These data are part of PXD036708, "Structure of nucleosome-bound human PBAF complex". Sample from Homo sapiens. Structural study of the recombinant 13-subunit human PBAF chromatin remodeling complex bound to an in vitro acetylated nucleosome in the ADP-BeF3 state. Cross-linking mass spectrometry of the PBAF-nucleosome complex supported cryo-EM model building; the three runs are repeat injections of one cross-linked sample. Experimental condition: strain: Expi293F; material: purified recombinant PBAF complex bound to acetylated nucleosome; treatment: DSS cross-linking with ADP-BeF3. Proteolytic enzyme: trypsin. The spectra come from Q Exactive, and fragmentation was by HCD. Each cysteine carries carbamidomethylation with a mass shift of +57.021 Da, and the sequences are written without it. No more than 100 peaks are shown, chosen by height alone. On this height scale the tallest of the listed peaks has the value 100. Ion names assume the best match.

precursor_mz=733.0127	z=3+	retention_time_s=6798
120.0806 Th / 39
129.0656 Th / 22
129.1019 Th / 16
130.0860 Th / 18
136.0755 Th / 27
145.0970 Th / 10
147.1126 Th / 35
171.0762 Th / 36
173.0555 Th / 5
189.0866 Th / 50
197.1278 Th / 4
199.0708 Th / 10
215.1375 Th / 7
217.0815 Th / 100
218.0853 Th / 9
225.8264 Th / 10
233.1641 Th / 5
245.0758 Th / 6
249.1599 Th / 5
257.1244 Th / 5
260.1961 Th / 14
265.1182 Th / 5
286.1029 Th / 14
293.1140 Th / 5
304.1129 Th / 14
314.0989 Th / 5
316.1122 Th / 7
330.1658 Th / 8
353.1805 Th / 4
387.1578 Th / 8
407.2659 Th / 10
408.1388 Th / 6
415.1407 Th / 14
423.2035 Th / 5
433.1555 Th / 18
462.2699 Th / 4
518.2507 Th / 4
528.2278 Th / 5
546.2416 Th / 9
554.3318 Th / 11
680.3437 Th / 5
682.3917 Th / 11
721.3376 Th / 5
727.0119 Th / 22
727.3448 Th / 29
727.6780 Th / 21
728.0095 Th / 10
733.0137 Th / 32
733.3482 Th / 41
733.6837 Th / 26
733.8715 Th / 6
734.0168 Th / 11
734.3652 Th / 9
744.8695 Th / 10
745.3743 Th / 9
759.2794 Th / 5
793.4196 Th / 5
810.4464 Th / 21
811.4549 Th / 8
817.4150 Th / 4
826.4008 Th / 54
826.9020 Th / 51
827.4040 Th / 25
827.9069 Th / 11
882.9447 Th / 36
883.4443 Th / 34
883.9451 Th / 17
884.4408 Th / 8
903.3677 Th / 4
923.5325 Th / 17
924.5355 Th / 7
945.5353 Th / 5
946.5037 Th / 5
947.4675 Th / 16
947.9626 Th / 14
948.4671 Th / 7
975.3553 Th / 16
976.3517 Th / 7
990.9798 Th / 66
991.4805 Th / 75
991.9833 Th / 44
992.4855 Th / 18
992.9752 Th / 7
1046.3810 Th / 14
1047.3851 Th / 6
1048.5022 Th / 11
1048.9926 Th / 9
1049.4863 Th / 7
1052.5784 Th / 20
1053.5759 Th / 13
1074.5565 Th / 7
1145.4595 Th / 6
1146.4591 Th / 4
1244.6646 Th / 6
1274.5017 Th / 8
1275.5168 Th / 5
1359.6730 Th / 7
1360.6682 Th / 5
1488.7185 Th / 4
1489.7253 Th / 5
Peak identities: y1 147.1126; y2 260.1961; y3 407.2659; y4 554.3318; y5 682.3917; y6 810.4464; y7 923.5325; y7 2+ 462.2699; y8 1052.5784; y11 2+ 680.3437; y12 1488.7185; y12 2+ 744.8695; y13 2+ 826.4008; y14 2+ 882.9447; y15 2+ 947.4675; y16 2+ 990.9798; y17 2+ 1048.5022; b2 217.0815; b3 304.1129; b4 433.1555; b5 546.2416; b8 975.3553; b9 1046.3810; b10 1145.4595; b11 1274.5017; y1-H2O 129.1019; y1-NH3 130.0860; y6-NH3 793.4196; b2-H2O 199.0708; b3-H2O 286.1029; b4-H2O 415.1407; b5-H2O 528.2278; a2 189.0866; p-H2O 3+ 727.0119; p 3+ 733.0137; int QQ 257.1244; int YE-CO 265.1182; int YE 293.1140; int SEI 330.1658; int QFF 423.2035; imm(F) 120.0806; imm(Y) 136.0755; b2 isotope 218.0853; p-H2O 3+ isotope 727.3448; p-H2O 3+ 2nd isotope 727.6780; p-H2O 3+ 3rd isotope 728.0095; p 3+ isotope 733.3482; p 3+ 2nd isotope 733.6837; p 3+ 3rd isotope 734.0168; y12 2+ isotope 745.3743; y6 isotope 811.4549; y13 2+ isotope 826.9020; y13 2+ 2nd isotope 827.4040; y13 2+ 3rd isotope 827.9069; y14 2+ isotope 883.4443; y14 2+ 2nd isotope 883.9451; y14 2+ 3rd isotope 884.4408; y7 isotope 924.5355; y15 2+ isotope 947.9626; y15 2+ 2nd isotope 948.4671; b8 isotope 976.3517; y16 2+ isotope 991.4805; y16 2+ 2nd isotope 991.9833; y16 2+ 3rd isotope 992.4855; b9 isotope 1047.3851; y8 isotope 1053.5759; b10 isotope 1146.4591; y12 isotope 1489.7253
Peptide call: TDSEIYEDAVELQQFFIK, carrying a sodium ion in place of a proton (+21.982 Da) at an undetermined site (good)
Organism: Homo sapiens
Precursor neutral mass: 2196.016 Da